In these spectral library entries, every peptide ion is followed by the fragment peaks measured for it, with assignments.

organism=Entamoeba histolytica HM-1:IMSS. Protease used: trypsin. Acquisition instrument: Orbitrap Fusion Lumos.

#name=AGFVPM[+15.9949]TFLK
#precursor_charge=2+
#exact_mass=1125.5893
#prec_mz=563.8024
peak_mz Abundance label
120.081 1.00 Imm-F
129.066 0.02 b2+
129.102 0.23 y1-H2O+
130.086 0.08 y1-NH3+
136.076 0.14
147.113 0.11 y1+
173.128 0.14
175.119 0.02
177.102 0.08 int(GF-CO)
183.113 0.02
183.149 0.03
185.092 0.03
201.123 0.06
203.103 0.02
205.097 0.04 int(GF)
215.139 0.02
219.149 0.14 int(FV-CO)
226.119 0.02
227.103 0.02
231.113 0.06
234.124 0.04
237.124 0.02
240.134 0.02
243.133 0.02
244.213 0.07
245.095 0.03 int(PM[+15.9949])
247.144 0.03 int(FV)
249.160 0.02
258.145 0.04
260.197 0.02 y2+
262.118 0.03
276.135 0.25 b3+
276.155 0.03
300.204 0.02
314.134 0.02
346.143 0.02 int(PM[+15.9949]T)
347.207 0.05 a4+
375.201 0.03 b4+
376.705 0.07 y6++
389.239 0.03
407.266 0.02 y3+
429.214 0.02
458.241 0.02
465.215 0.02
493.210 0.03 int(PM[+15.9949]TF)
508.313 0.03 y4+
542.297 0.03
578.301 0.02
606.295 0.02 int(PM[+15.9949]TFL)
611.315 0.06
652.338 0.02
652.842 0.02
655.347 0.02 y5+
661.380 0.02
688.404 0.27 y6-CH4SO+
734.388 0.02 y6-H2O+
736.422 0.01
752.400 0.37 y6+
787.472 0.04 y7-CH4SO+
851.470 0.04 y7+
853.453 0.01
858.473 0.02
859.477 0.02
897.431 0.01
Conf.: confident

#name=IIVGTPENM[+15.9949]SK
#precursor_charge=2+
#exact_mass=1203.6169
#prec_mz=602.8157
peak_mz Abundance label
128.082 0.08
129.065 0.06
129.102 0.31 y1-H2O+
130.086 0.08 y1-NH3+
136.076 0.12
147.113 0.21 y1+
155.082 0.08
159.091 0.06
175.119 0.11
183.076 0.08
185.164 0.06
197.128 0.06
199.181 1.00 a2+
200.102 0.10
201.087 0.07
215.139 0.10
221.145 0.13
226.119 0.09
227.103 0.07
227.175 0.61 b2+
230.149 0.06
244.213 0.47
245.077 0.18
248.160 0.17
258.145 0.07 int(VGT)
288.203 0.31
298.679 0.08
300.203 0.34
347.227 0.05
361.163 0.11 y6++
363.694 0.09
372.206 0.09
385.206 0.11
397.291 0.13
398.718 0.06
402.682 0.07 y7-H2O++
413.202 0.08
476.269 0.06
480.725 0.06 y9-H2O++
495.222 0.11 y4+
584.311 0.10
585.301 0.08
591.297 0.08
597.336 0.14
614.358 0.06
657.319 0.25 y6-CH4SO+
720.339 0.09
721.317 0.58 y6+
726.377 0.15
782.386 0.05
791.376 0.17
797.409 0.06
814.437 0.05
815.381 0.15
822.359 0.06 y7+
835.392 0.05
861.377 0.09 y8-H2O+
862.416 0.20
879.387 0.29 y8+
914.456 0.30 y9-CH4SO+
960.449 0.08 y9-H2O+
961.436 0.05 y9-NH3+
973.451 0.09
978.455 0.41 y9+
Conf.: confident

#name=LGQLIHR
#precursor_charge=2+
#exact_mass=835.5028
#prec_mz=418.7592
peak_mz Abundance label
101.071 0.44 Imm-Q
110.071 0.09 Imm-H
112.087 0.03 Imm-R-NH3
120.081 0.03
129.066 0.02
129.102 0.10
130.086 0.07
136.076 0.08
143.118 0.09 a2+
147.113 0.12
149.023 0.03
156.593 0.04
169.061 0.05
171.113 0.20 b2+
175.119 0.44 y1+
183.113 0.04
185.092 0.03
186.087 0.16 int(GQ)
188.139 0.09
197.128 0.04
201.123 0.04
213.135 0.02
214.155 0.04 int(QL-CO)
234.145 0.09
235.145 0.03
242.150 0.02 int(QL)
244.213 0.08
249.090 0.04
251.150 0.03 int(IH)
252.146 0.02
269.676 0.04 y4++
271.176 0.06 a3+
277.085 0.03
295.151 0.07 y2-NH3+
299.171 0.38 b3+
312.178 0.40 y2+
324.701 0.27
325.192 0.29 y5-NH3++
326.171 0.03
333.213 0.07
333.706 0.05 y5++
344.698 0.04
353.703 0.06 y6-NH3++
362.217 0.27 y6++
366.203 0.02
367.232 0.03
384.260 0.04 a4+
386.235 0.10
408.236 0.03 y3-NH3+
410.248 0.03 prec-NH3++
412.256 0.07 b4+
425.262 0.54 y3+
446.297 0.05
521.318 0.05 y4-NH3+
538.346 0.76 y4+
559.382 0.03
573.344 0.03
607.348 0.02
648.391 0.02
649.377 0.09 y5-NH3+
666.403 0.29 y5+
698.408 0.03
706.398 0.26 y6-NH3+
723.424 1.00 y6+
Conf.: confident

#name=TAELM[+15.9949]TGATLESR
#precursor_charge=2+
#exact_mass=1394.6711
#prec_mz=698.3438
peak_mz Abundance label
145.097 0.43 a2+
147.113 0.04
155.081 0.04 b2-H2O+
157.097 0.03
166.053 0.04
173.092 0.64 b2+
175.119 0.10 y1+
180.102 0.10
197.128 0.03 int(TL-H2O)
201.087 0.05 int(AE)
215.139 0.12 int(TL)
243.134 0.05 int(EL)
244.165 0.03
244.213 0.10
249.090 0.06 int(M[+15.9949]T)
261.127 0.08 int(LM[+15.9949])
262.151 0.25 y2+
272.172 0.05
284.125 0.06 b3-H2O+
297.119 0.03
300.204 0.05
302.135 0.59 b3+
326.171 0.02
362.174 0.03 int(LM[+15.9949]T)
372.159 0.11 int(ELM[+15.9949]-H2O)
387.224 0.05 a4+
390.170 0.04 int(ELM[+15.9949])
391.194 0.11 y3+
397.209 0.04 b4-H2O+
415.218 0.11 b4+
449.172 0.04
455.197 0.04
473.207 0.03
482.231 0.09 y9-H2O++
491.235 0.02 y9++
498.258 0.03 b5-CH4SO+
504.277 0.09 y4+
506.776 0.03
512.218 0.03
515.782 0.04 y10-CH4SO++
538.774 0.06 y10-H2O++
544.243 0.04 b5-H2O+
547.780 0.04 y10++
562.294 0.03
594.289 0.03
605.326 0.25 y5+
657.836 0.02
666.343 0.04 prec-CH4SO++
676.363 0.17 y6+
689.840 0.02
733.383 0.59 y7+
816.421 0.12 y8-H2O+
834.430 1.00 y8+
844.415 0.02
890.442 0.05
899.458 0.04
917.468 0.41 y9-CH4SO+
963.453 0.07 y9-H2O+
981.465 0.54 y9+
1030.553 0.24 y10-CH4SO+
1094.549 0.20 y10+
1141.583 0.03
1159.591 0.10 y11-CH4SO+
1223.590 0.11 y11+
Conf.: confident

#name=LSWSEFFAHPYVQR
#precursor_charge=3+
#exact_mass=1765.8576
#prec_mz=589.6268
peak_mz Abundance label
155.118 0.07
159.092 0.42 Imm-W
161.092 0.41
170.061 0.06
171.076 0.40
173.129 0.20 a2+
175.119 0.07 y1+
183.149 0.08
185.165 0.06
187.144 0.17
189.087 0.33
197.129 0.06
199.181 0.07
200.139 0.10
201.123 0.26 b2+
203.103 0.08
211.144 0.08
215.139 0.40
217.082 0.11
226.082 0.11
228.135 0.07
229.119 0.07
231.098 0.09
233.165 0.08
244.093 0.12
244.213 0.44
246.124 0.11
260.198 0.27
263.139 1.00
274.119 0.06
294.182 0.07
300.120 0.13
300.203 0.22
312.157 0.06
328.223 0.08
364.149 0.07 int(SEF)
373.282 0.20
376.187 0.18
376.220 0.07
400.214 0.08 y6++
432.172 0.07
488.310 0.23
489.272 0.06
545.254 0.07
582.801 0.11 y9++
601.261 0.06
635.375 0.52
662.362 0.42 y5+
690.838 0.21 y11++
699.376 0.06
748.463 0.29
784.384 0.07
799.423 0.19 y6+
845.476 0.07
859.531 0.08
860.530 0.12
862.503 0.53
870.456 0.17 y7+
973.538 0.19
974.520 0.12
991.545 0.63
1017.530 0.10 y8+
1164.588 0.09 y9+
1293.635 0.06 y10+
Conf.: confident

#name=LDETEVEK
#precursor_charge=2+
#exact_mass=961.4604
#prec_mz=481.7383
peak_mz Abundance label
101.071 0.04
102.055 0.14 Imm-E
110.071 0.07
120.081 0.08
129.066 0.05
129.102 0.33 y1-H2O+
130.086 0.13 y1-NH3+
136.076 0.10
147.113 0.30 y1+
157.133 0.08
159.092 0.06
170.060 0.04
173.129 0.04
174.055 0.03
175.119 0.06
183.076 0.03
183.113 0.23
201.123 0.41 a2+
207.113 0.07
213.087 0.06 int(ET-H2O)
215.139 0.04
217.082 0.03 int(DE-CO)
221.145 0.05
226.119 0.03
229.118 0.38 b2+
231.098 0.09 int(ET)
240.134 0.04
244.166 0.13
244.213 0.27
245.077 0.07 int(DE)
258.145 0.16 y2-H2O+
272.172 0.05
276.155 0.20 y2+
300.203 0.17
328.113 0.04 int(DET-H2O)
330.166 0.06 a3+
342.129 0.06 int(ETE-H2O)
343.237 0.04
346.124 0.06 int(DET)
347.136 0.04
358.161 0.05 b3+
360.140 0.11 int(ETE)
365.235 0.08
375.224 0.21 y3+
431.214 0.04 a4+
441.201 0.05 b4-H2O+
457.156 0.14
459.209 0.07 b4+
475.166 0.12 int(DETE)
486.256 0.04 y4-H2O+
487.263 0.07
504.268 0.09 y4+
556.228 0.03
574.235 0.06
588.248 0.03 b5+
605.314 0.27 y5+
616.306 0.03
716.343 0.17 y6-H2O+
729.459 0.06
734.354 0.54 y6+
775.403 0.05
813.362 0.03
831.374 0.12 y7-H2O+
849.382 1.00 y7+
Conf.: confident